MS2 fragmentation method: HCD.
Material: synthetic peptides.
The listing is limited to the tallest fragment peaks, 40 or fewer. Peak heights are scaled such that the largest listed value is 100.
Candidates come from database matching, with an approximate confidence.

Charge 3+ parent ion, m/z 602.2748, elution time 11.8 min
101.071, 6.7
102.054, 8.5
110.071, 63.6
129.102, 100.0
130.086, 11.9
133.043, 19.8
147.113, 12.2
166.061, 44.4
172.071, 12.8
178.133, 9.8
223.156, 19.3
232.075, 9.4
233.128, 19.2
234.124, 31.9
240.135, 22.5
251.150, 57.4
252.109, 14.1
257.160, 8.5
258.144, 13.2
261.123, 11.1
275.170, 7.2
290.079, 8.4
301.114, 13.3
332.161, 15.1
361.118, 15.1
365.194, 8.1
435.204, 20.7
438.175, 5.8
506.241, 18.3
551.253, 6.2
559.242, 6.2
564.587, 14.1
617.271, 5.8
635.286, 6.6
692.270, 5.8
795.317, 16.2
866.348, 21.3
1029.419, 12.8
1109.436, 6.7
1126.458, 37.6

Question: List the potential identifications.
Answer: IHNGEKPYAC[+57.0215]EAC[+57.0215]QK
Conf.: confident

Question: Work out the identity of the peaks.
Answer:
- immonium Q, 101.071
- immonium E, 102.054
- immonium H, 110.071
- y1-H2O, 129.102
- y1-NH3, 130.086
- immonium C(cam), 133.043
- y1, 147.113
- internal NG, 172.071
- a2, 223.156
- internal AC[+57.0215], 232.075
- internal PY-CO, 233.128
- b2, 251.150
- internal HN, 252.109
- y2-H2O, 257.160
- y2-NH3, 258.144
- internal PY, 261.123
- y2, 275.170
- internal C[+57.0215]E, 290.079
- internal NGE, 301.114
- internal PYA, 332.161
- internal AC[+57.0215]E, 361.118
- b3, 365.194
- y3, 435.204
- internal HNGE, 438.175
- y4, 506.241
- b5, 551.253
- y5-H2O, 617.271
- y5, 635.286
- internal PYAC[+57.0215]EA, 692.270
- y6, 795.317
- y7, 866.348
- y8, 1029.419
- y9-NH3, 1109.436
- y9, 1126.458

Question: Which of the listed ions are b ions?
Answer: b2, b3 and b5.